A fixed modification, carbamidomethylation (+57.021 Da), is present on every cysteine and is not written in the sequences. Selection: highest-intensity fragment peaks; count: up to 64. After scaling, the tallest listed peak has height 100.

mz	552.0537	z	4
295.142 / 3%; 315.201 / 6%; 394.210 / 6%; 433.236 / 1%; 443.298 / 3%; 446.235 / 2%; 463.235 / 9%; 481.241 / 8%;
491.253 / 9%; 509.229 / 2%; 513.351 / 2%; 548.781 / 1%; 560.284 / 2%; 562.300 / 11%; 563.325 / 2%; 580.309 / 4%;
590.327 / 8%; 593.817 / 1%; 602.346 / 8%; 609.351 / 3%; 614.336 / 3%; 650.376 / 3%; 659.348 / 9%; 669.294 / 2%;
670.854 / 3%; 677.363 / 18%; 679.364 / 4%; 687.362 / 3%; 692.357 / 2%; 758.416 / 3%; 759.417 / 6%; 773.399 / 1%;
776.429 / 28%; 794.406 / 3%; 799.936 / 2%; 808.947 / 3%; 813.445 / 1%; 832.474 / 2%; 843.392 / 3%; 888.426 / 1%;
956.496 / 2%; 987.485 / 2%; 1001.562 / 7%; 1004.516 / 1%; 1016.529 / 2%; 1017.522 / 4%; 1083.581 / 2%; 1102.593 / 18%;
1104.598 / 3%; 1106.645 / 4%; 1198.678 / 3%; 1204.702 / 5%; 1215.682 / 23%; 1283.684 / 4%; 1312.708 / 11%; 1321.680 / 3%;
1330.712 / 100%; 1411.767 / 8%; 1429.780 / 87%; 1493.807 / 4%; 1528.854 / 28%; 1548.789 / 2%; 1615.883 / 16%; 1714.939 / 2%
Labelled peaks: 315.20: y3 +PAK, 443.30: y4 +K, 1001.56: y8, 1102.59: y9 +T, 1215.68: y10 +L, 1330.71: y11 +D, 1429.78: y12 +V, 1528.85: y13 +V, 1615.88: y14 +S, 1714.94: y15 +V, 491.25: b5, 590.33: b6 +V, 677.36: b7 +S, 776.43: b8 +V, 1198.68: y10-NH3, 1312.71: y11-H2O, 1411.77: y12-H2O, 799.94: y14-NH3²⁺, 659.35: b7-H2O, 758.42: b8-H2O, 759.42: b8-NH3, 295.14: T(-h2o)PN internal, 394.21: T(-h2o)PNV internal
Match: VPT(-h2o)PNVSVVDLTCRLEKPAK, probability 80% / something unlisted, probability 20%

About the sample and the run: The sample was obtained from Mus musculus. Brain tissue sonicated in urea/SDS lysis buffer, lipid and nucleic acid removal, pre-clearing, enrichment of azide-labelled proteins on DBCO agarose beads, digestion, desalting; nanoElute C18 25 cm, 32 min gradient, timsTOF Pro DDA-PASEF. Sample details: extract: BONCAT-labelled protein enrichment (DBCO beads). The proteins underwent trypsin digestion. Which instrument? timsTOF Pro.